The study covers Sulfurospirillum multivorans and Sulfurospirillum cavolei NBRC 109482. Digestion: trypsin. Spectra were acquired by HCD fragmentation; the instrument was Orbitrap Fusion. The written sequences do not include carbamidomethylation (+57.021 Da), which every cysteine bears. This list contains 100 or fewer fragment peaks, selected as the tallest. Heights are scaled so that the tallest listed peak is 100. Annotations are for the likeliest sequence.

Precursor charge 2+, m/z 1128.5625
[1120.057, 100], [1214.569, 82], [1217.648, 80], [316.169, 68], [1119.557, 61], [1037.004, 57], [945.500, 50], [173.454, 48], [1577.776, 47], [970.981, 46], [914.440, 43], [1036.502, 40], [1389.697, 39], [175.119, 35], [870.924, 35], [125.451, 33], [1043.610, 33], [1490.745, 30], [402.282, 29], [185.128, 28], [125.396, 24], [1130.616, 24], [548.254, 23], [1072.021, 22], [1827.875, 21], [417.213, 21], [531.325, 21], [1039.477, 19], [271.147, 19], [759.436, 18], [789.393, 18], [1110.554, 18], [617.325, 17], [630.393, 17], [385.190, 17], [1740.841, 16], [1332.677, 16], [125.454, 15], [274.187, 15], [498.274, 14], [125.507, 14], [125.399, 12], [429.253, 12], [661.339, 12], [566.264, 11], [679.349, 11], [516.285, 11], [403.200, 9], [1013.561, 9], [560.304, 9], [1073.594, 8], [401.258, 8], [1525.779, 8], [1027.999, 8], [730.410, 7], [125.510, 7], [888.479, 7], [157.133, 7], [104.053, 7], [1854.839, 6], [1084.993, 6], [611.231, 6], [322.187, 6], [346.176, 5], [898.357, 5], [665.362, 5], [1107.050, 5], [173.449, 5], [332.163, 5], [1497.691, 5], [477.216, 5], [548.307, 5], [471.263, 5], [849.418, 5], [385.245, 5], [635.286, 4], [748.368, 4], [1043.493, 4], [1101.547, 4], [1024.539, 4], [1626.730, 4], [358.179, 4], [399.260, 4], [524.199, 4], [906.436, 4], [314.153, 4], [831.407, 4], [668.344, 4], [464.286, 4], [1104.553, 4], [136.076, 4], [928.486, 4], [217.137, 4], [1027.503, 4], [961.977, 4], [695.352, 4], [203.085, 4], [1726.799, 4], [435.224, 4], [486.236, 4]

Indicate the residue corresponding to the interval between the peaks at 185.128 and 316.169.
The peaks are 131.041 apart, matching methionine (M) with residue mass 131.040.

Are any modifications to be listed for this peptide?
No modifications to list.

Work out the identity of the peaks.
104.053 imm(M); 136.076 imm(Y); 157.133 a2; 175.119 y1; 185.128 b2; 203.085 internal AM; 274.187 y2; 314.153 internal MLS-H2O; 316.169 b3; 332.163 internal MLS; 401.258 a4; 402.282 y3; 403.200 internal AMLS; 429.253 b4; 498.274 b5-H2O; 516.285 b5; 531.325 y4; 630.393 y5; 661.339 b6-H2O; 679.349 b6; 695.352 y13(2+); 748.368 b7-H2O; 759.436 y6; 789.393 y15(2+); 849.418 b8-H2O; 870.924 y16(2+); 888.479 y7; 906.436 b9-H2O; 914.440 y17(2+); 945.500 y8; 961.977 y18-H2O(2+); 970.981 y18(2+); 1027.503 y19-H2O(2+); 1027.999 y19-H2O(2+) iso1; 1036.502 y19(2+); 1037.004 y19(2+) iso1; 1039.477 b10; 1072.021 y20(2+); 1073.594 y9; 1119.557 prec-H2O(2+); 1120.057 prec-NH3(2+); 1130.616 y10; 1217.648 y11; 1332.677 y12; 1389.697 y13; 1490.745 y14; 1497.691 b15; 1577.776 y15; 1626.730 b16; 1740.841 y16; 1827.875 y17; 1854.839 b18

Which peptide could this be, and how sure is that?
IAMLSYSTGDSGKGEEVEKVR
Chance of being right: 0.99

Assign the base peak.
The ion prec-NH3(2+) gives the peak at m/z 1120.057; it corresponds to the whole peptide after loss of ammonia.

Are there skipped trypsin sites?
missed=2; after K13 and K19.